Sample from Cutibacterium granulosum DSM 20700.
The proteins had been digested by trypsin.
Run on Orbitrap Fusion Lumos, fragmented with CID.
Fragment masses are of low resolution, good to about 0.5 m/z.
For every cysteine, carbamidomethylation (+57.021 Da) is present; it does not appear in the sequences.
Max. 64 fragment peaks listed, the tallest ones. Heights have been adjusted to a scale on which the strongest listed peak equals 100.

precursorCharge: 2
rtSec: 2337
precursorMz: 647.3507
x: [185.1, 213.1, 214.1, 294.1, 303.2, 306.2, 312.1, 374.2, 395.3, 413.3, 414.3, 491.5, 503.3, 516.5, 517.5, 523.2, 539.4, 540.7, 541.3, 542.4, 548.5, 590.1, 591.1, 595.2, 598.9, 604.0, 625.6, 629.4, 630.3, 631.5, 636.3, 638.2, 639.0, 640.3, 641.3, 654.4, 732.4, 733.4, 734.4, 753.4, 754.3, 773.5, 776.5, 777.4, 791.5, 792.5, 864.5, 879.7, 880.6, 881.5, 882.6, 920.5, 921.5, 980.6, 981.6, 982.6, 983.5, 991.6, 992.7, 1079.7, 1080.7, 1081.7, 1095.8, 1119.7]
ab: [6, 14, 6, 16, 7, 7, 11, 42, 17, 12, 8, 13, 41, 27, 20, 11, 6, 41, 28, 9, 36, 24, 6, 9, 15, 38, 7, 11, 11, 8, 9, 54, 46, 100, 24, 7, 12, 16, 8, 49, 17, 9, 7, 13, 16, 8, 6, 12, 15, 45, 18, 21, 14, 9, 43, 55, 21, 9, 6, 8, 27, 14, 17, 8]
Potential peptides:
#1 PTLTQLHEAGAR - 99%
Chemical formula: C55H92N18O18; Monoisotopic mass: 1292.6837 Da; Matched intensity: 61%; Backbone bonds with an ion: 10 of 11; Cleavage: one end was not made by the enzyme
Fragment assignments: 294.1 -> b3-H2O, 303.2 -> y3, 312.1 -> b3, 374.2 -> y4, 395.3 -> b4-H2O, 413.3 -> b4, 503.3 -> y5, 523.2 -> b5-H2O, 539.4 -> y10-H2O^2, 541.3 -> b5, 542.4 -> b5 M+1, 548.5 -> y10^2, 598.9 -> y11^2, 636.3 -> b6-H2O, 638.2 -> precursor-H2O^2, 640.3 -> y6, 641.3 -> y6 M+1, 654.4 -> b6, 753.4 -> y7, 754.3 -> y7 M+1, 773.5 -> b7-H2O, 791.5 -> b7, 792.5 -> b7 M+1, 864.5 -> y8-NH3, 881.5 -> y8, 882.6 -> y8 M+1, 920.5 -> b8, 921.5 -> b8 M+1, 982.6 -> y9, 983.5 -> y9 M+1, 991.6 -> b9, 992.7 -> b9 M+1, 1095.8 -> y10, 1119.7 -> b11